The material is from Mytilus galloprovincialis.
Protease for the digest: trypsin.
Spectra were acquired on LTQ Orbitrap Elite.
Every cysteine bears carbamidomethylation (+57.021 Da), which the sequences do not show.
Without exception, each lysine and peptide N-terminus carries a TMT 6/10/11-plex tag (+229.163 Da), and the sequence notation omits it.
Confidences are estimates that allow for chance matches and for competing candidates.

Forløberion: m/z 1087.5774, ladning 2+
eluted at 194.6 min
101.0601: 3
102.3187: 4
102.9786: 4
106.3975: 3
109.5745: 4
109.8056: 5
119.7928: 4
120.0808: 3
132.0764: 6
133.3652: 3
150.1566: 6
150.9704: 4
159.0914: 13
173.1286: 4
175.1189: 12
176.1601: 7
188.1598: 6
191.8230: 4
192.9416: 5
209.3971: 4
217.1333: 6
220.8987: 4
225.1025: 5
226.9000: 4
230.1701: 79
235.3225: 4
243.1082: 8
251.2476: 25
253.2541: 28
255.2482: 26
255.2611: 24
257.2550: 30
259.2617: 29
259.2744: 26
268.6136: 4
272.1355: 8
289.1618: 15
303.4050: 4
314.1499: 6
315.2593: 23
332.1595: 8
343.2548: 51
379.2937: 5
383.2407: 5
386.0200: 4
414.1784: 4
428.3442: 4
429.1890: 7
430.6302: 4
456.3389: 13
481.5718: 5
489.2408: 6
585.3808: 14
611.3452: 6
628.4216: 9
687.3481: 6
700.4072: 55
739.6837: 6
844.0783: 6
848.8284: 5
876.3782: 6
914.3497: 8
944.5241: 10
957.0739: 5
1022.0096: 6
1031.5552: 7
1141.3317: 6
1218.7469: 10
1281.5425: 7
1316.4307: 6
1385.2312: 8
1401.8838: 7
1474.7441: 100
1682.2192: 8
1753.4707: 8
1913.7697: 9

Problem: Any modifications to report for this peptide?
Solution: Modifications to report: none.

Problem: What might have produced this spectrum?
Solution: LLEDPFSLNQWLAENR
Certainty: 0.99

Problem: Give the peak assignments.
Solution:
* 1474.7441 = y12+
* 230.1701 = whole tag
* 700.4072 = b4+
* 343.2548 = b1+
* 315.2593 = a1+
* 289.1618 = y2+
* 585.3808 = b3+
* 456.3389 = b2+
* 159.0914 = Imm-W
* 175.1189 = y1+
* 944.5241 = b6+
* 332.1595 = internal PFS
* 272.1355 = y2-NH3+
* 1031.5552 = b7+
* 429.1890 = internal NQW
* 489.2408 = y4+
* 314.1499 = internal PFS-H2O
* 687.3481 = internal PFSLNQ
* 428.3442 = a2+
* 120.0808 = Imm-F